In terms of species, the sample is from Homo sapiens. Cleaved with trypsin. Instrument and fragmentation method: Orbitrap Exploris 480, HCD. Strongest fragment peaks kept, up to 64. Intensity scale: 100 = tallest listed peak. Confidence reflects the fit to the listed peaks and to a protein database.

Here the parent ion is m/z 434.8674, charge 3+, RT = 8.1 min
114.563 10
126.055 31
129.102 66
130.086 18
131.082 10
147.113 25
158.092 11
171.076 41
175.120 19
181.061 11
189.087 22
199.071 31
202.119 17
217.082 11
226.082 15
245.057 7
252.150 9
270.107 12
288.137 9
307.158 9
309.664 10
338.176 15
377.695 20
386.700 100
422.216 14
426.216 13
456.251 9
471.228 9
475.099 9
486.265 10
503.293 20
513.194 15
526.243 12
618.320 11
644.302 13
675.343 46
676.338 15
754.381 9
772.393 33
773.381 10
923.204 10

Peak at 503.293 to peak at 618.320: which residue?
They sit 115.027 apart, and that matches aspartate (D) (residue mass 115.027).

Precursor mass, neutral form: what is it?
1301.580 Da, obtained as 3 × (m/z − 1.00728).

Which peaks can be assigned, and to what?
147.113 = y1 +K; 131.082 = y2(2+) +N; 503.293 = y5 +GKG; 252.150 = y5(2+); 618.320 = y6 +D; 309.664 = y6(2+); 675.343 = y7 +G; 338.176 = y7(2+); 772.393 = y8 +P; 386.700 = y8(2+); 422.216 = y9(2+) +A; 217.082 = b2 +ES; 129.102 = y1-H2O; 130.086 = y1-NH3; 486.265 = y5-NH3; 754.381 = y8-H2O; 377.695 = y8-H2O(2+); 199.071 = b2-H2O; 513.194 = b5-H2O; 189.087 = a2; 270.107 = int PGD

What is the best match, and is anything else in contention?
ESENAPGDGKGNK
Match probability: 0.99

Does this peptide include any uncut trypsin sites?
1; cleavage was missed after K10.

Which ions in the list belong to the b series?
b2.

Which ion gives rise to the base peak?
m/z 386.700: y8(2+), the last 8 residues (PGDGKGNK), charge 2+.

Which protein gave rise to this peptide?
E3 ubiquitin-protein ligase RBBP6 (RBBP6, Q7Z6E9), residues 920 to 932.